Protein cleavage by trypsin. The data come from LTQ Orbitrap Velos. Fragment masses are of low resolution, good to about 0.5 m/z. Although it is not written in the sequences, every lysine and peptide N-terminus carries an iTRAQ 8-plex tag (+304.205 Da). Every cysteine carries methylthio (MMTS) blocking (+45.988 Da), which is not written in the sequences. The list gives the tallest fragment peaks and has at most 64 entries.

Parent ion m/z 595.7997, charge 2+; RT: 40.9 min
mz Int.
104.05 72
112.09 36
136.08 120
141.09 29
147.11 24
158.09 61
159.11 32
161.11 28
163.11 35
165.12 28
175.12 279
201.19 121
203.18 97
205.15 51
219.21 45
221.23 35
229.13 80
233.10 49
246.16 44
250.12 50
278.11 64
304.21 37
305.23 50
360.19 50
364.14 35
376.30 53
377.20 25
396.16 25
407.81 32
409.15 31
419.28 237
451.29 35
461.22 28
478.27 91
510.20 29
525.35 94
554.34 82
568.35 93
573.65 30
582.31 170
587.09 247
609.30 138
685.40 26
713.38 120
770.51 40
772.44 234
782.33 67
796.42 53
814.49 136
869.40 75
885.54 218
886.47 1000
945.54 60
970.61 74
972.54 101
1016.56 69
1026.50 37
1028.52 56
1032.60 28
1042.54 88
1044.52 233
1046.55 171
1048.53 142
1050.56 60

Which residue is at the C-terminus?
Arginine [R].

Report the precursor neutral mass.
The neutral mass is 1189.585 Da, from (m/z − 1.00728) × 2.

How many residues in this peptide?
7 amino acid residues.

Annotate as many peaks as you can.
104.05: Imm-M
136.08: Imm-Y
158.09: y1-NH3
175.12: y1
229.13: y2-NH3
246.16: y2
305.23: y5²⁺
360.19: y3-NH3
377.20: y3
419.28: b1
461.22: y4-NH3
478.27: y4
554.34: a2
582.31: b2
587.09: prec-H2O²⁺
609.30: y5
685.40: a3
713.38: b3
772.44: y6
796.42: b4-H2O
814.49: b4
945.54: b5
1016.56: b6

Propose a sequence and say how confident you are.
{"NYMTMAR": 0.98}

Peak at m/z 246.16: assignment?
That peak, m/z 246.16, is y2: the last 2 residues (AR), charge 1+.

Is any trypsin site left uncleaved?
No, none.